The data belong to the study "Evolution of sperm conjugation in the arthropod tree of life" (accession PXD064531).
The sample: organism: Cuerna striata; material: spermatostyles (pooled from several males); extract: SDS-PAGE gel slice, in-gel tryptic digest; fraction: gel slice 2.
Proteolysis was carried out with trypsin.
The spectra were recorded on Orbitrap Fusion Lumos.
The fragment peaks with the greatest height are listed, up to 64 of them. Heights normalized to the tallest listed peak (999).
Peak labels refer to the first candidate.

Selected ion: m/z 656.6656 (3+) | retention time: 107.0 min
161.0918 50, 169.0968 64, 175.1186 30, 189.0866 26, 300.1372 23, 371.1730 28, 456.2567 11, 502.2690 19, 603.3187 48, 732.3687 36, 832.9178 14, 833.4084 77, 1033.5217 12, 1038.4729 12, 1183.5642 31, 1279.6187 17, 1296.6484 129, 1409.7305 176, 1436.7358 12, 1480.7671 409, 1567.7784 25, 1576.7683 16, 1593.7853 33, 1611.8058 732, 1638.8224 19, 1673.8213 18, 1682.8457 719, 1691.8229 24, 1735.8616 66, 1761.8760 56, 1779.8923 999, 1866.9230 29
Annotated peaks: y1 175.1186, y4 502.2690, y5 603.3187, y10 1183.5642, y11 1296.6484, y12 1409.7305, y13 1480.7671, y14 1611.8058, y15 1682.8457, y16 1779.8923, y17 1866.9230, b2 189.0866, y9-NH3 1038.4729, y11-NH3 1279.6187, y13-NH3^2 732.3687, y14-H2O 1593.7853, y15-H2O^2 832.9178, y15-NH3^2 833.4084, y16-H2O 1761.8760, b15-H2O 1576.7683, a2 161.0918, PA internal 169.0968, PAM internal 300.1372, PAMA internal 371.1730
Peptide candidates:
#1 TSPAMAILQSLTETQQAR + a sodium ion in place of a proton (+21.982 Da) (site open) (prob. 90%)
Precursor neutral mass: 1966.975 Da